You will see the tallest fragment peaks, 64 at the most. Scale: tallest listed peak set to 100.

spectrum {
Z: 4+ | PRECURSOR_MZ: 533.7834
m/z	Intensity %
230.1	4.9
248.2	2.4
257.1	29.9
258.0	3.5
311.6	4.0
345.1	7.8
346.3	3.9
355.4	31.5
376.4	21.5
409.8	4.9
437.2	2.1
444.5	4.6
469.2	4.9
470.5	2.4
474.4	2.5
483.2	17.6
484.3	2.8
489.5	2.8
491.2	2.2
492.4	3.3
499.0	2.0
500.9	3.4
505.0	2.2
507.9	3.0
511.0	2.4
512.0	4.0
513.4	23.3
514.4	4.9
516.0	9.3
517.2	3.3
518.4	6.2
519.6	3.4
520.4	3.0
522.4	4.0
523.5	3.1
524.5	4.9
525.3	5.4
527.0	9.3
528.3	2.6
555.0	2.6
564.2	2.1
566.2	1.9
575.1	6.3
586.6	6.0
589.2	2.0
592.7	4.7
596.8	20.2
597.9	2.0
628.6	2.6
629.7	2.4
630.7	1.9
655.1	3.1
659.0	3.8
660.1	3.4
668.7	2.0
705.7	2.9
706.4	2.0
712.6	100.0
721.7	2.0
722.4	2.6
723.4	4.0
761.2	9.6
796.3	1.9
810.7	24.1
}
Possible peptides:
* (tmt)-DARYNWIC(cam)DPVHK(tmt) (confident)
Modifications: a TMT 6/10/11-plex tag on the N-terminus, carbamidomethylation on C8 and a TMT 6/10/11-plex tag on K13 | Formula: C90[13C]8H148N24[15N]2O25S | Error: +0.3 ppm | Matched intensity: 57% | Protein: Large ribosomal subunit protein eL15A (RPL15A, P05748) | Residues: 145-157 | Protein's organism: Saccharomyces cerevisiae | Neutral mass: 2131.104 Da | Order taken from the database: A2-D9
Fragment ions: 712.6 -> b9++ | 355.4 -> y4++ | 257.1 -> y2++ | 810.7 -> b11++ | 513.4 -> y2 | 376.4 -> y1 | 596.8 -> y12+++ | 761.2 -> b10++ | 345.1 -> b1 | 514.4 -> y2 isotope

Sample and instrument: The sample analysed here came from Saccharomyces cerevisiae. Recorded for this sample: run type: fraction series; method: TMT 2-plex, multinotch SPS-MS3, Orbitrap Fusion; fraction: super-fraction 5. Fragment tolerance: 0.5 m/z.